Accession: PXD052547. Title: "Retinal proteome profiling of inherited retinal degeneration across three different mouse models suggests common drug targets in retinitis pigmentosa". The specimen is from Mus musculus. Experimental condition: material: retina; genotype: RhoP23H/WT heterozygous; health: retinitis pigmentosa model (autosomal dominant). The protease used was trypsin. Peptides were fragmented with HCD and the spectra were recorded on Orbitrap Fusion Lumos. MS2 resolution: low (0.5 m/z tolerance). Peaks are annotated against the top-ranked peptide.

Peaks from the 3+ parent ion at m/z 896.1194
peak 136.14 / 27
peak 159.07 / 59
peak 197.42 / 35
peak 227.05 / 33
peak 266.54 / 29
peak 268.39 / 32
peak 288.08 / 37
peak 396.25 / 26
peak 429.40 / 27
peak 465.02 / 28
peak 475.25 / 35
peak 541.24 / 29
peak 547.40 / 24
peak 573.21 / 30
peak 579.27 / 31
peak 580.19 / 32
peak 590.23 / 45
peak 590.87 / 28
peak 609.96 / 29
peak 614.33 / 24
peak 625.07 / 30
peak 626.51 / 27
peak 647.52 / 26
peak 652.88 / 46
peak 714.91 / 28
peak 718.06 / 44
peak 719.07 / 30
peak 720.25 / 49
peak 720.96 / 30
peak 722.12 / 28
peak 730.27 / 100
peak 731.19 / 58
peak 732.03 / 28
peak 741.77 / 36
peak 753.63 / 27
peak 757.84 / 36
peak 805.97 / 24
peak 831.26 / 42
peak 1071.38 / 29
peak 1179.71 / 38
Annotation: nothing assigned
Proposed peptides: no peptide assigned
Precursor neutral mass: 2685.336 Da